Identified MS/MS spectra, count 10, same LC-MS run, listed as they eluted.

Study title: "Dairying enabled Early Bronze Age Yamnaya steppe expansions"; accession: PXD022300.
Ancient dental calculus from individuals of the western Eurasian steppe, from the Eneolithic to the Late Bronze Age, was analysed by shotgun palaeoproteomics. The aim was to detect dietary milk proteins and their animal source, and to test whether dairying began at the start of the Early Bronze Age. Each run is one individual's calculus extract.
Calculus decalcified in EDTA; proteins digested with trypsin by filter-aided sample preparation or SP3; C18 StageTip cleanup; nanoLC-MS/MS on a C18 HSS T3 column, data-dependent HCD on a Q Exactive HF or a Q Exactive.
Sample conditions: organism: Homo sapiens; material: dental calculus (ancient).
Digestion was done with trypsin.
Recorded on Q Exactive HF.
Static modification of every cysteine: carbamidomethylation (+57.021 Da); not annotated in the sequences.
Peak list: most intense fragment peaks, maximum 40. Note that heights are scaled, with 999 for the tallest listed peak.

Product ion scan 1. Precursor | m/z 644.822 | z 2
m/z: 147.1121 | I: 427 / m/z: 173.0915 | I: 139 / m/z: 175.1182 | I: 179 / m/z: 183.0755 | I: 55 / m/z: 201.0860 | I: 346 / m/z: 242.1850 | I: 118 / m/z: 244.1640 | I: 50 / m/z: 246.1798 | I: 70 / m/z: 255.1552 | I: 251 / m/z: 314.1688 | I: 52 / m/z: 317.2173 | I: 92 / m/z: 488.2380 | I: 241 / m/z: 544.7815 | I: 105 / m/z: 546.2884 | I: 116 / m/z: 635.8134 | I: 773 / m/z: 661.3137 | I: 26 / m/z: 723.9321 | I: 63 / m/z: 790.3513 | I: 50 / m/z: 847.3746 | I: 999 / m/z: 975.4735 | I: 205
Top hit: EALKGEDNDAVK
Conf.: firm
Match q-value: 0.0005 | Stretches of unproven order: E1-A2, N8-D9
Interpreted peaks:
* 147.1121 = y_1 +K
* 246.1798 = y_2 +V
* 317.2173 = y_3 +A
* 546.2884 = y_5 +ND
* 661.3137 = y_6 +D
* 790.3513 = y_7 +E
* 847.3746 = y_8 +G
* 975.4735 = y_9 +K
* 488.2380 = y_9++
* 544.7815 = y_10++ +L
* 201.0860 = b_2 +EA
* 314.1688 = b_3 +L
* 183.0755 = b_2-H2O
* 173.0915 = a_2
* 635.8134 = precursor-H2O++
* 242.1850 = int(LK)

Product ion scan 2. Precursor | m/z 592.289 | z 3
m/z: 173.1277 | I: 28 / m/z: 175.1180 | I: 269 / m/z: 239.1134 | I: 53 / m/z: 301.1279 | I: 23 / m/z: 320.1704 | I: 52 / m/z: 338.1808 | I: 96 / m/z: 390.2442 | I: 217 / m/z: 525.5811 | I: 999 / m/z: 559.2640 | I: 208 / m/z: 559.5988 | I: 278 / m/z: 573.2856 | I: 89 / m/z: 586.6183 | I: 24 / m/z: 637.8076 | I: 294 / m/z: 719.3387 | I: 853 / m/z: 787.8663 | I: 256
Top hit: VTHYESAYYRDSKR
Conf.: good
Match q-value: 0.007 | Stretches of unproven order: S6-D11, S12-K13
Interpreted peaks:
* 175.1180 = y_1 +R
* 390.2442 = y_3 +SK
* 573.2856 = y_9++
* 637.8076 = y_10++ +E
* 719.3387 = y_11++ +Y
* 787.8663 = y_12++ +H
* 525.5811 = y_12+++
* 559.2640 = y_13+++ +T
* 338.1808 = b_3 +VTH
* 320.1704 = b_3-H2O
* 173.1277 = a_2
* 239.1134 = int(TH)
* 301.1279 = int(HY)
* 559.5988 = y_13+++ isotope

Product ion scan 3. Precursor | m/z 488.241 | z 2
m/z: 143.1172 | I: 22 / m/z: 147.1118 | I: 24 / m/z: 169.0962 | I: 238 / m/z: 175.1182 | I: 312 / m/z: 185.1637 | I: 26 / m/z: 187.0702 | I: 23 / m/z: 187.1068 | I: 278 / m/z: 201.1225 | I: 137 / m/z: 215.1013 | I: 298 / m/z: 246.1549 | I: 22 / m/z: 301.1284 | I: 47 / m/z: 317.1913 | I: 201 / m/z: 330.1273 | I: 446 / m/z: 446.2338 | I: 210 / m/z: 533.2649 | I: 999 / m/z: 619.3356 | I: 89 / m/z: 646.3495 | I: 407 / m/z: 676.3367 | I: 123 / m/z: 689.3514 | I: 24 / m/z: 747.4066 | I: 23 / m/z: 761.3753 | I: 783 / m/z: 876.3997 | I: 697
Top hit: VDDLSEAAR
Conf.: firm
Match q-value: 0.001 | Stretches of unproven order: none
Interpreted peaks:
* 175.1182 = y_1 +R
* 246.1549 = y_2 +A
* 317.1913 = y_3 +A
* 446.2338 = y_4 +E
* 533.2649 = y_5 +S
* 646.3495 = y_6 +L
* 761.3753 = y_7 +D
* 876.3997 = y_8 +D
* 215.1013 = b_2 +VD
* 330.1273 = b_3 +D
* 187.1068 = a_2
* 201.1225 = int(LS)

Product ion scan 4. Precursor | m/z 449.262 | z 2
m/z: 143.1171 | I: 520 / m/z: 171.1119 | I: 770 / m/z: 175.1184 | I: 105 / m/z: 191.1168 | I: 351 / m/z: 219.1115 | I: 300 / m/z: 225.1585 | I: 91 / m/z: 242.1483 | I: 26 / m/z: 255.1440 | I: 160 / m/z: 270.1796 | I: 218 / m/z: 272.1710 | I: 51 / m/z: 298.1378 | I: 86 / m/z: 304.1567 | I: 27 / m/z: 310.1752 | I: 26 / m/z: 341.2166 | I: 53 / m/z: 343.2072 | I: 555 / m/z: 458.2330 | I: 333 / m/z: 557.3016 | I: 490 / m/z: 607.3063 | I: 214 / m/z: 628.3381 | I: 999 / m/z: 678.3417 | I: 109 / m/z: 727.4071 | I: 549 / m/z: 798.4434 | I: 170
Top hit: VAVAVDAPR
Conf.: firm
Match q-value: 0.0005 | Stretches of unproven order: none
Interpreted peaks:
* 175.1184 = y_1 +R
* 272.1710 = y_2 +P
* 343.2072 = y_3 +A
* 458.2330 = y_4 +D
* 557.3016 = y_5 +V
* 628.3381 = y_6 +A
* 727.4071 = y_7 +V
* 798.4434 = y_8 +A
* 171.1119 = b_2 +VA
* 270.1796 = b_3 +V
* 341.2166 = b_4 +A
* 255.1440 = y_2-NH3
* 143.1171 = a_2
* 242.1483 = int(AVA)

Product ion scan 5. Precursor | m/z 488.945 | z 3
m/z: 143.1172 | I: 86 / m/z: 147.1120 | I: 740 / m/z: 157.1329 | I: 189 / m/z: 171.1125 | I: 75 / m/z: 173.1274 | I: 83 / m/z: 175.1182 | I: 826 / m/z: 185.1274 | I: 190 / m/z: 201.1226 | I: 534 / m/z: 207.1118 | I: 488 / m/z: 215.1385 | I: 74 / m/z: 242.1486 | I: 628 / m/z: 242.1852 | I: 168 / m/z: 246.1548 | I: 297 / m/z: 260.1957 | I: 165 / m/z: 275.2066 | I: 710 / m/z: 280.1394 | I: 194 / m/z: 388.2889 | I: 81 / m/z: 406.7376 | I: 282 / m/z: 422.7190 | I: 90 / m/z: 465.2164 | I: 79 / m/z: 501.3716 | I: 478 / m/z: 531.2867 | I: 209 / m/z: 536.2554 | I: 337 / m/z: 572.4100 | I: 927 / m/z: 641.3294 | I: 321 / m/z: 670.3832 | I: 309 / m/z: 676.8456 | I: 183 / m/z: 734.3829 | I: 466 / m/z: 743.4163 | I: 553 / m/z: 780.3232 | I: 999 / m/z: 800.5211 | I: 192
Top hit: AAHANAEDLALIKK
Conf.: firm
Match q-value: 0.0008 | Stretches of unproven order: A1-H3, A4-N5
Interpreted peaks:
* 147.1120 = y_1 +K
* 275.2066 = y_2 +K
* 388.2889 = y_3 +I
* 501.3716 = y_4 +L
* 572.4100 = y_5 +A
* 800.5211 = y_7 +DL
* 280.1394 = b_3 +AAH
* 465.2164 = b_5 +AN
* 536.2554 = b_6 +A
* 780.3232 = b_8 +ED
* 157.1329 = int(LA-CO)
* 185.1274 = int(LA)
* 242.1852 = int(IK)

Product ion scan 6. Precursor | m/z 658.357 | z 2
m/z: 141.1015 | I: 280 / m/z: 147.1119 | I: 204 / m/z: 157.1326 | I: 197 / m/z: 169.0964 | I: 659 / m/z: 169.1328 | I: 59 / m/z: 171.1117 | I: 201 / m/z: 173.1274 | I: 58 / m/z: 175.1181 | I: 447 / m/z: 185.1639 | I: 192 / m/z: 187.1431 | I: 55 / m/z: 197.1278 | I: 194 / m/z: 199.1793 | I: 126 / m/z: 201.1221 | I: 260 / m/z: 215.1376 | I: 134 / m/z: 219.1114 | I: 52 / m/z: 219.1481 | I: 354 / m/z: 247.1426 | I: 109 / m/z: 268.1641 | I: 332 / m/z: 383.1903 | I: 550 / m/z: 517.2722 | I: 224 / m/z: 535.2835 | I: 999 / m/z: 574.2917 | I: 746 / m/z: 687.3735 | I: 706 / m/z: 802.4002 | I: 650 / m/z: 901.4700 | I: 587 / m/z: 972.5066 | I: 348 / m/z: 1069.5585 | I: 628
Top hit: VFPAVDIGPSGTR
Conf.: firm
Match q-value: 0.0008 | Stretches of unproven order: V1-F2, P9-T12
Interpreted peaks:
* 175.1181 = y_1 +R
* 517.2722 = y_5
* 574.2917 = y_6 +G
* 687.3735 = y_7 +I
* 802.4002 = y_8 +D
* 901.4700 = y_9 +V
* 972.5066 = y_10 +A
* 1069.5585 = y_11 +P
* 535.2835 = y_11++
* 247.1426 = b_2 +VF
* 219.1481 = a_2
* 141.1015 = int(PA-CO)
* 169.0964 = int(PA)
* 171.1117 = int(AV)
* 268.1641 = int(PAV)
* 383.1903 = int(PAVD)

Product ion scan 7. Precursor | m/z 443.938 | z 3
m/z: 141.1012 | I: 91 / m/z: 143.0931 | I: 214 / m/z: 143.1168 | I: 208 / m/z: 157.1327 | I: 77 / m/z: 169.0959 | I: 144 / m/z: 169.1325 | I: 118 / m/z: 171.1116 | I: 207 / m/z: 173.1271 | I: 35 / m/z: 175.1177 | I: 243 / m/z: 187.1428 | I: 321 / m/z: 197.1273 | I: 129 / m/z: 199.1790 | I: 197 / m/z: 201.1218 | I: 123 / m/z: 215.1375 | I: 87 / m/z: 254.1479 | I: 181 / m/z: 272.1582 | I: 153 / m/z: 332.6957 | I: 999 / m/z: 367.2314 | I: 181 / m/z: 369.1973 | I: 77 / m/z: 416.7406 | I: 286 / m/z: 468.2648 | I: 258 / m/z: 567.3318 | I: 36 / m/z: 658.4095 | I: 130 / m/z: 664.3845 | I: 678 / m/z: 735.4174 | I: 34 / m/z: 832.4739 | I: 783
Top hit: IGLTIPAPVVHGR
Conf.: firm
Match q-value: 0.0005 | Stretches of unproven order: I1-G2, L3-I5, H11-G12
Interpreted peaks:
* 175.1177 = y_1 +R
* 369.1973 = y_3 +HG
* 468.2648 = y_4 +V
* 567.3318 = y_5 +V
* 664.3845 = y_6 +P
* 332.6957 = y_6++
* 735.4174 = y_7 +A
* 832.4739 = y_8 +P
* 416.7406 = y_8++
* 171.1116 = b_2 +IG
* 367.2314 = b_4-H2O
* 143.1168 = a_2
* 141.1012 = int(PA-CO)
* 169.0959 = int(PA)
* 169.1325 = int(PV-CO)
* 187.1428 = int(LT-CO)
* 197.1273 = int(PV)
* 215.1375 = int(LT)
* 254.1479 = int(GLT-H2O)
* 272.1582 = int(GLT)

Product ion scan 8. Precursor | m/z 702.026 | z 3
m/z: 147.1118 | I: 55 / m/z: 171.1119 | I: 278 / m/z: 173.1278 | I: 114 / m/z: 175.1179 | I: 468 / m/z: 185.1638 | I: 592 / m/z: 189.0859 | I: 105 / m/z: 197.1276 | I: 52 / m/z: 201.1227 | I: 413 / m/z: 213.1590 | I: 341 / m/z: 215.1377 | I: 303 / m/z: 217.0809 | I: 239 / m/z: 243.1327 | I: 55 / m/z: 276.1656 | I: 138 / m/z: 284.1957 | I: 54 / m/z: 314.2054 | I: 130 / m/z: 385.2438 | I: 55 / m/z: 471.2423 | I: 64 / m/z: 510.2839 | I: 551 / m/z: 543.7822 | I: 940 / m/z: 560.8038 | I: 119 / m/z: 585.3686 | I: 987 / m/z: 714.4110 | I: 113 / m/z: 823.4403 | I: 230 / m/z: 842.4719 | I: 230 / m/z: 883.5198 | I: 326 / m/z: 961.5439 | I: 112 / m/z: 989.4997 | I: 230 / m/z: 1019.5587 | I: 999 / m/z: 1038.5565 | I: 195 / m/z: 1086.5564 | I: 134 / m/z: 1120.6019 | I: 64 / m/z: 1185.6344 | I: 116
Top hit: VIEEIGVYDPM(+15.99)QEPSLIR
Conf.: good
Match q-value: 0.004 | Stretches of unproven order: V1-I2, I5-D9, P14-I17
Interpreted peaks:
* 175.1179 = y_1 +R
* 585.3686 = y_5
* 714.4110 = y_6 +E
* 842.4719 = y_7 +Q
* 989.4997 = y_8 +M(+15.99)
* 1086.5564 = y_9 +P
* 543.7822 = y_9++
* 213.1590 = b_2 +VI
* 471.2423 = b_4 +EE
* 185.1638 = a_2
* 314.2054 = a_3
* 171.1119 = int(IG)
* 173.1278 = int(SL-CO)
* 201.1227 = int(SL)
* 215.1377 = int(IE-CO)
* 243.1327 = int(IE)

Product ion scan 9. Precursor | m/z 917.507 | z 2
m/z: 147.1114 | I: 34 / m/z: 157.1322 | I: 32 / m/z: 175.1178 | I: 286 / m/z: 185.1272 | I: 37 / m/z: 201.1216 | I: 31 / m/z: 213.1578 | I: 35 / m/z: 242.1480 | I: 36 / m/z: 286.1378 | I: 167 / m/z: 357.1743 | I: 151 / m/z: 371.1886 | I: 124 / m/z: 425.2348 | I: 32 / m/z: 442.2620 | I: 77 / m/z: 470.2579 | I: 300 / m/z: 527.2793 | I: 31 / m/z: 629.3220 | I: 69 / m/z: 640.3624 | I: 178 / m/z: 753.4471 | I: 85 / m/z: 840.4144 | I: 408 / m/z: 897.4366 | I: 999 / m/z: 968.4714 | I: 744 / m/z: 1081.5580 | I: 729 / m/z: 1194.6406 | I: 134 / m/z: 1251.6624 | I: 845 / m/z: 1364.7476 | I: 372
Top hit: LAGEVIGILAGPNPEEVR
Conf.: firm
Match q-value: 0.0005 | Stretches of unproven order: L1-A2, P12-N13, P14-V17
Interpreted peaks:
* 175.1178 = y_1 +R
* 629.3220 = y_5
* 840.4144 = y_7 +PN
* 897.4366 = y_8 +G
* 968.4714 = y_9 +A
* 1081.5580 = y_10 +L
* 1194.6406 = y_11 +I
* 1251.6624 = y_12 +G
* 1364.7476 = y_13 +I
* 185.1272 = b_2 +LA
* 242.1480 = b_3 +G
* 371.1886 = b_4 +E
* 470.2579 = b_5 +V
* 640.3624 = b_7 +IG
* 753.4471 = b_8 +I
* 157.1322 = a_2
* 442.2620 = a_5
* 213.1578 = int(VI)
* 286.1378 = int(GEV)
* 357.1743 = int(AGEV)

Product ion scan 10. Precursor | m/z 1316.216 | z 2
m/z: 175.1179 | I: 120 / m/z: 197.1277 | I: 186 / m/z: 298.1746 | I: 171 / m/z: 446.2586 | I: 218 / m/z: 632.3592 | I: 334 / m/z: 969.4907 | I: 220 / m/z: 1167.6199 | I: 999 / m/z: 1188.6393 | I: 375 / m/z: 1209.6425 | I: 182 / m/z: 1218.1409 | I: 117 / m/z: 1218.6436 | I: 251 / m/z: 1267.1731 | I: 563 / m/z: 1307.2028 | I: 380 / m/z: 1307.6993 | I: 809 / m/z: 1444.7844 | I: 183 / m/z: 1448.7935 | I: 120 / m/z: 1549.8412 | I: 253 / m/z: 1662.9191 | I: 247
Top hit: VPTPTGSLTDLTFIAEKEVSVEAVK
Conf.: good
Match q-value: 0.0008 | Stretches of unproven order: V1-P2, P4-D10, F13-I14, A15-V19, S20-V21, E22-K25
Interpreted peaks:
* 446.2586 = y_4
* 632.3592 = y_6 +SV
* 1188.6393 = y_11
* 1448.7935 = y_13 +FI
* 1549.8412 = y_14 +T
* 1662.9191 = y_15 +L
* 1167.6199 = y_22++
* 1218.1409 = y_23++ +T
* 197.1277 = b_2 +VP
* 298.1746 = b_3 +T
* 969.4907 = b_10
* 1307.2028 = precursor-H2O++
* 1307.6993 = precursor-NH3++
* 1218.6436 = y_23++ isotope